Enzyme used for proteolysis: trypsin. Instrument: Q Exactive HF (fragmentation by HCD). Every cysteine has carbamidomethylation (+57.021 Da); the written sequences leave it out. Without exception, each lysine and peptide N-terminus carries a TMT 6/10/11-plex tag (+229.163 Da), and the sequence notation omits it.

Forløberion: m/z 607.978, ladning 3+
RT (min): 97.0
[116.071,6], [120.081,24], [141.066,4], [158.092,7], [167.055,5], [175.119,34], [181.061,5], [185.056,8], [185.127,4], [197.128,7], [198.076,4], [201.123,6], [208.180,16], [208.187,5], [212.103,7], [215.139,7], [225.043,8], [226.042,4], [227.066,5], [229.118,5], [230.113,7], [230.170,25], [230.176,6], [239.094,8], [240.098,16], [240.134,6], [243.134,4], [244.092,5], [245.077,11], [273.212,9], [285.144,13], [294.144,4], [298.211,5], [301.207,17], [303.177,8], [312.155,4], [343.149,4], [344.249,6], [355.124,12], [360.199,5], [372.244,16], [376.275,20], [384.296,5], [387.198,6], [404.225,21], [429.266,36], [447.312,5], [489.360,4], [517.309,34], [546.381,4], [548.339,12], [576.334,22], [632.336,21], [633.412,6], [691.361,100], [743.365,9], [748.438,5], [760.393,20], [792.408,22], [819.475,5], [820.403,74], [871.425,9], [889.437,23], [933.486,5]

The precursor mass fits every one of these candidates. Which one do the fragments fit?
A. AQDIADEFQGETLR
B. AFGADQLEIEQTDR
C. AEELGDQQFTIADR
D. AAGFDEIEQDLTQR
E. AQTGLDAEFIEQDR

Best fit: D
Matched fragment ions of the b and y series: 3 for A, 4 for B, 2 for C, 14 for D and 3 for E.

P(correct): 99%
Ions assigned: imm(F) (120.081), y1-NH3 (158.092), y1 (175.119), int. LT-H2O (197.128), int. DL-CO (201.123), int. TQ-H2O (212.103), int. LT (215.139), int. DE-H2O (227.066), int. DL (229.118), int. TQ (230.113), cleaved tag (230.170), int. EI (243.134), int. QD (244.092), int. DE (245.077), a1 (273.212), b1 (301.207), y2 (303.177), a2 (344.249), b2 (372.244), y3-NH3 (387.198), y3 (404.225), b3 (429.266), y4 (517.309), a4 (548.339), b4 (576.334), y5 (632.336), b5 (691.361), y6-NH3 (743.365), y6 (760.393), a6 (792.408), b6 (820.403), y7-H2O (871.425), y7 (889.437), b7 (933.486)